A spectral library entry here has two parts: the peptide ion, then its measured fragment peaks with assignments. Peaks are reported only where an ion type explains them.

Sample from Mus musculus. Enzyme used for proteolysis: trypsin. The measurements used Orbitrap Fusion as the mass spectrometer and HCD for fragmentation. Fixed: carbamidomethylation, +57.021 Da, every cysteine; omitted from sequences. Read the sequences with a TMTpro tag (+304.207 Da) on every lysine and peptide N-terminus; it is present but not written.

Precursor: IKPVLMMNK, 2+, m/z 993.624
305.216 37 tag ion
418.300 40 b1
451.322 100 y1
565.363 19 y2
696.409 22 y3
850.605 56 b2
940.527 15 y5
1136.649 32 y7
1137.654 34 y7 iso1
1290.844 15 b6
Confidence: 99%

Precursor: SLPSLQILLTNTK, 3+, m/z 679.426
305.216 25 tag ion
451.322 100 y1
505.332 36 b2
552.370 24 y2
666.411 20 y3
671.408 31 b4-H2O
689.418 46 b4
767.462 22 y4
802.503 23 b5
880.549 13 y5
930.561 64 b6
Confidence: 99%